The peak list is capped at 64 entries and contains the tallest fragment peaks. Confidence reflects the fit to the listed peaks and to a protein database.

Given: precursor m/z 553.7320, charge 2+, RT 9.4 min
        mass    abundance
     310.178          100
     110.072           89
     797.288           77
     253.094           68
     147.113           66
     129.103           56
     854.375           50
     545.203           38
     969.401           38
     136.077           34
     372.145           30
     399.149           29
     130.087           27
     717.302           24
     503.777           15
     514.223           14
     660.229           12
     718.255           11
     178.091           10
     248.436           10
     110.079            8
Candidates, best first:
1. HDHYEDYK, 0.99
Modifications: none; Theoretical neutral mass: 1105.4465 Da; Error: +2.7 ppm; Bond coverage: 4 of 7; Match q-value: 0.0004; Protein: DNA polymerase I (polA, A0A1M6FAG6); Position in protein: 68-75; Observed mass: 1105.449 Da; Order taken from the database: H3-D6
Assignments: 310.178 -> y2 | 110.072 -> imm(H) | 797.288 -> b6 | 253.094 -> b2 | 147.113 -> y1 | 129.103 -> y1-18 | 854.375 -> y6 | 545.203 -> internal DHYE | 969.401 -> y7 | 136.077 -> imm(Y) | 372.145 -> b3-18 | 399.149 -> b6^2+ | 130.087 -> y1-17

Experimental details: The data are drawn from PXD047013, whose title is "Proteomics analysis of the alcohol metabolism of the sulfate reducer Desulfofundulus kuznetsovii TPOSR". The sample under study is from Desulfofundulus sp. TPOSR. Digest: trypsin. Spectra were acquired by HCD fragmentation; the instrument was Orbitrap Exploris 480.